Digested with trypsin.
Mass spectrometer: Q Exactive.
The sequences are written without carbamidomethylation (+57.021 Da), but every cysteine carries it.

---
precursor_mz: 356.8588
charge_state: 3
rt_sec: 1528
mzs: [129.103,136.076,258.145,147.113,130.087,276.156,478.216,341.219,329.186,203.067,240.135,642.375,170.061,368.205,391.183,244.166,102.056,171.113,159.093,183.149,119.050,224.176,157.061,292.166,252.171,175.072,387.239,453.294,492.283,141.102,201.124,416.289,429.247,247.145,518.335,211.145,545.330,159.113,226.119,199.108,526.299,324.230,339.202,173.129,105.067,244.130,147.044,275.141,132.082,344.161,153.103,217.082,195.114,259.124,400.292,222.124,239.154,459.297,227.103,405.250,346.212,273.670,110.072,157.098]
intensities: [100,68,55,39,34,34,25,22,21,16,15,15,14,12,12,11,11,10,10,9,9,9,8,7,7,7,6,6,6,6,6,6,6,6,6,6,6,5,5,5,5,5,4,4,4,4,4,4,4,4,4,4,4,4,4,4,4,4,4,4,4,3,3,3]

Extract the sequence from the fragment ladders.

Precursor record: m/z 356.8588 | charge 3+ | neutral mass 1067.555 Da.

The y series is read from the C-terminus and starts from water plus a proton (19.018):
y1 147.113: +128.095 = K
y2 276.156: +129.043 = E
y3 391.183: +115.027 = D
y4 478.216: +87.033 = S
From the last y ion to the whole peptide (MH+): 590.35 = a gap, not read here

b ladder, starting at 1.007 for a proton, read from the N-terminus:
b2 292.166: +291.159 = a gap consistent with K + Y
b3 405.250: +113.084 = L/I
b4 492.283: +87.033 = S

Joining the ladders at b 492.283 and y 478.216: 99.07 = V

Reading, N- to C-terminus: [gap 291.159]LSVSDEK (unresolved stretches are given as masses). L is written for L/I.

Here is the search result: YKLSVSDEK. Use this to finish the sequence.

- YK: calculated 291.158, observed 291.159
Calculated mass 1067.550 Da; observed 1067.555 Da.

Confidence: 99%
Ions assigned: 129.103 (y1-18), 136.076 (imm(Y)), 258.145 (y2-18), 147.113 (y1), 130.087 (y1-17), 276.156 (y2), 478.216 (y4), 391.183 (y3), 102.056 (imm(E)), 292.166 (b2), 387.239 (b3-18), 492.283 (b4), 275.141 (b2-17), 405.250 (b3)